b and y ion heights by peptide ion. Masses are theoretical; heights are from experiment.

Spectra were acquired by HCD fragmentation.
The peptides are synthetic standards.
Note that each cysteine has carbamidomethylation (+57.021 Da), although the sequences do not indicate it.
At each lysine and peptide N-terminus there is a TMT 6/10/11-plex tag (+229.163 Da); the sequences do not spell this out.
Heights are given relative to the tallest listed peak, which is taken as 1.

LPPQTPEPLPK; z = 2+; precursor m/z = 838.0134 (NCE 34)
x=343.254 | I=0.350 | label=b1
x=376.276 | I=0.040 | label=y1
x=440.307 | I=0.030 | label=b2
x=473.328 | I=0.290 | label=y2
x=505.808 | I=0.010 | label=y7++
x=618.363 | I=0.040 | label=y9++
x=665.418 | I=0.030 | label=b4
x=666.890 | I=1.000 | label=y10++
x=683.465 | I=0.170 | label=y4
x=766.466 | I=0.060 | label=b5
x=812.508 | I=0.010 | label=y5
x=909.561 | I=0.180 | label=y6
x=992.561 | I=0.040 | label=b7
x=1010.608 | I=0.040 | label=y7
x=1138.667 | I=0.010 | label=y8
x=1202.698 | I=0.030 | label=b9
x=1235.720 | I=0.040 | label=y9
x=1332.772 | I=0.190 | label=y10

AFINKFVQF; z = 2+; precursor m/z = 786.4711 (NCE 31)
x=294.145 | I=0.040 | label=y2
x=301.207 | I=0.190 | label=b1
x=448.276 | I=0.180 | label=b2
x=516.834 | I=0.220 | label=b5++
x=561.360 | I=0.140 | label=b3
x=590.368 | I=0.530 | label=b6++
x=639.902 | I=0.910 | label=b7++
x=675.403 | I=0.070 | label=b4
x=703.932 | I=1.000 | label=b8++
x=897.540 | I=0.070 | label=y5
x=1011.582 | I=0.210 | label=y6
x=1032.661 | I=0.050 | label=b5
x=1124.667 | I=0.170 | label=y7
x=1179.729 | I=0.070 | label=b6
x=1271.735 | I=0.230 | label=y8
x=1278.797 | I=0.100 | label=b7

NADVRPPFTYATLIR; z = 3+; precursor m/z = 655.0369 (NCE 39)
x=175.119 | I=0.320 | label=y1
x=288.203 | I=0.020 | label=y2
x=344.213 | I=0.070 | label=b1
x=393.227 | I=0.160 | label=b5++
x=401.287 | I=0.010 | label=y3
x=415.250 | I=0.080 | label=b2
x=502.335 | I=0.020 | label=y4
x=530.277 | I=0.990 | label=b3
x=541.306 | I=0.030 | label=y9++
x=563.814 | I=0.020 | label=b8++
x=573.372 | I=0.050 | label=y5
x=589.832 | I=0.190 | label=y10++
x=614.338 | I=0.050 | label=b9++
x=629.346 | I=0.070 | label=b4
x=667.883 | I=0.020 | label=y11++
x=695.869 | I=0.080 | label=b10++
x=717.417 | I=1.000 | label=y12++
x=731.388 | I=0.110 | label=b11++
x=736.435 | I=0.060 | label=y6
x=774.930 | I=0.010 | label=y13++
x=781.912 | I=0.190 | label=b12++
x=785.447 | I=0.020 | label=b5
x=810.449 | I=0.020 | label=y14++
x=837.483 | I=0.090 | label=y7
x=838.454 | I=0.110 | label=b13++
x=882.500 | I=0.020 | label=b6
x=894.996 | I=0.040 | label=b14++
x=984.551 | I=0.040 | label=y8
x=1081.604 | I=0.080 | label=y9
x=1178.657 | I=0.280 | label=y10

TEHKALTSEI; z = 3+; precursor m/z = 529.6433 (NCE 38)
x=132.102 | I=0.286 | label=y1
x=261.145 | I=0.032 | label=y2
x=299.163 | I=0.445 | label=b3++
x=331.218 | I=0.064 | label=b1
x=460.260 | I=0.333 | label=b2
x=477.792 | I=0.635 | label=b4++
x=513.311 | I=1.000 | label=b5++
x=569.853 | I=0.873 | label=b6++
x=597.319 | I=0.079 | label=b3
x=620.377 | I=0.349 | label=b7++
x=663.893 | I=0.270 | label=b8++
x=728.414 | I=0.365 | label=b9++

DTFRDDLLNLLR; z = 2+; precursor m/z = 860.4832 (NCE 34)
x=175.119 | I=0.520 | label=y1
x=288.203 | I=0.030 | label=y2
x=345.197 | I=0.130 | label=b1
x=401.287 | I=0.040 | label=y3
x=446.245 | I=0.030 | label=b2
x=490.238 | I=0.060 | label=b6++
x=515.330 | I=0.040 | label=y4
x=546.780 | I=0.020 | label=b7++
x=593.313 | I=0.020 | label=b3
x=603.322 | I=0.020 | label=b8++
x=628.414 | I=0.020 | label=y5
x=637.864 | I=0.030 | label=y10++
x=660.343 | I=0.130 | label=b9++
x=688.388 | I=1.000 | label=y11++
x=716.885 | I=0.140 | label=b10++
x=741.498 | I=0.420 | label=y6
x=749.414 | I=0.060 | label=b4
x=773.427 | I=0.130 | label=b11++
x=856.525 | I=0.200 | label=y7
x=864.441 | I=0.150 | label=b5
x=971.552 | I=0.070 | label=y8
x=979.468 | I=0.220 | label=b6
x=1205.636 | I=0.020 | label=b8
x=1319.679 | I=0.020 | label=b9
x=1432.763 | I=0.010 | label=b10
x=1545.847 | I=0.050 | label=b11

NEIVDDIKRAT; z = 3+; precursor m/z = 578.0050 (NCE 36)
x=120.066 | I=0.020 | label=y1
x=191.103 | I=0.020 | label=y2
x=344.213 | I=0.100 | label=b1
x=347.204 | I=0.020 | label=y3
x=352.734 | I=0.020 | label=y4++
x=409.276 | I=1.000 | label=y5++
x=466.790 | I=0.760 | label=y6++
x=473.256 | I=0.330 | label=b2
x=524.303 | I=0.030 | label=y7++
x=573.838 | I=0.030 | label=y8++
x=586.340 | I=0.270 | label=b3
x=630.380 | I=0.060 | label=y9++
x=685.408 | I=0.080 | label=b4
x=693.406 | I=0.080 | label=b8++
x=694.901 | I=0.040 | label=y10++
x=800.435 | I=0.280 | label=b5
x=915.462 | I=0.260 | label=b6
x=932.573 | I=0.010 | label=y6
x=1028.546 | I=0.010 | label=b7
x=1047.600 | I=0.010 | label=y7

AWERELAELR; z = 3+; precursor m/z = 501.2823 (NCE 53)
x=175.119 | I=1.000 | label=y1
x=288.203 | I=0.680 | label=y2
x=301.207 | I=0.690 | label=b1
x=386.719 | I=0.130 | label=b4++
x=417.246 | I=0.060 | label=y3
x=451.240 | I=0.160 | label=b5++
x=487.287 | I=0.280 | label=b2
x=488.283 | I=0.190 | label=y4
x=507.782 | I=0.050 | label=b6++
x=508.280 | I=0.030 | label=y8++
x=543.301 | I=0.040 | label=b7++
x=601.367 | I=0.110 | label=y5
x=616.329 | I=0.170 | label=b3
x=730.409 | I=0.090 | label=y6
x=901.473 | I=0.030 | label=b5

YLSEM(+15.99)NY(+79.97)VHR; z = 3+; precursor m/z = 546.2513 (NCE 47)
x=156.593 | I=0.060 | label=y2++
x=175.119 | I=0.810 | label=y1
x=312.178 | I=0.410 | label=y2
x=327.642 | I=0.010 | label=y4++
x=393.234 | I=1.000 | label=b1
x=411.246 | I=0.250 | label=y3
x=506.318 | I=0.550 | label=b2
x=593.350 | I=0.390 | label=b3
x=654.276 | I=0.150 | label=y4
x=722.392 | I=0.240 | label=b4
x=768.319 | I=0.090 | label=y5

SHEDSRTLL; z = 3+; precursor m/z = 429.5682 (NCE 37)
x=132.102 | I=0.330 | label=y1
x=227.634 | I=0.560 | label=b2++
x=245.186 | I=0.030 | label=y2
x=292.156 | I=0.230 | label=b3++
x=317.202 | I=0.960 | label=b1
x=349.669 | I=0.390 | label=b4++
x=393.185 | I=0.090 | label=b5++
x=454.261 | I=1.000 | label=b2
x=471.236 | I=0.320 | label=b6++
x=485.751 | I=0.110 | label=y8++
x=502.335 | I=0.080 | label=y4
x=521.759 | I=0.150 | label=b7++
x=578.301 | I=0.040 | label=b8++
x=583.304 | I=0.070 | label=b3
x=589.367 | I=0.880 | label=y5
x=698.331 | I=0.220 | label=b4
x=704.394 | I=0.630 | label=y6
x=785.363 | I=0.050 | label=b5
x=833.436 | I=0.330 | label=y7
x=970.495 | I=0.020 | label=y8

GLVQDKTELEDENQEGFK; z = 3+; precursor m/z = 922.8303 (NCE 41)
x=287.192 | I=0.670 | label=b1
x=376.276 | I=0.960 | label=y1
x=400.276 | I=0.970 | label=b2
x=499.344 | I=0.640 | label=b3
x=523.344 | I=0.330 | label=y2
x=550.347 | I=0.180 | label=b6++
x=580.366 | I=1.000 | label=y3
x=600.871 | I=0.130 | label=b7++
x=627.403 | I=0.290 | label=b4
x=665.393 | I=0.470 | label=b8++
x=709.408 | I=0.380 | label=y4
x=721.935 | I=0.120 | label=b9++
x=742.430 | I=0.930 | label=b5
x=786.456 | I=0.140 | label=b10++
x=837.467 | I=0.130 | label=y5
x=843.969 | I=0.470 | label=b11++
x=908.491 | I=0.080 | label=b12++
x=951.510 | I=0.160 | label=y6
x=965.512 | I=0.120 | label=b13++
x=1013.031 | I=0.060 | label=y13++
x=1029.541 | I=0.050 | label=b14++
x=1080.552 | I=0.150 | label=y7
x=1099.688 | I=0.050 | label=b6
x=1195.579 | I=0.070 | label=y8
x=1324.622 | I=0.050 | label=y9
x=1329.778 | I=0.050 | label=b8

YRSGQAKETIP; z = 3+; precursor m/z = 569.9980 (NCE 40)
x=116.071 | I=1.000 | label=y1
x=229.155 | I=0.064 | label=y2
x=275.171 | I=0.115 | label=b2++
x=318.687 | I=0.026 | label=b3++
x=347.198 | I=0.128 | label=b4++
x=393.234 | I=0.051 | label=b1
x=411.227 | I=0.090 | label=b5++
x=508.303 | I=0.090 | label=y7++
x=549.335 | I=0.051 | label=b2
x=625.375 | I=0.090 | label=b7++
x=689.896 | I=0.385 | label=b8++
x=693.388 | I=0.077 | label=b4
x=740.420 | I=0.564 | label=b9++
x=796.962 | I=0.090 | label=b10++
x=892.484 | I=0.064 | label=b6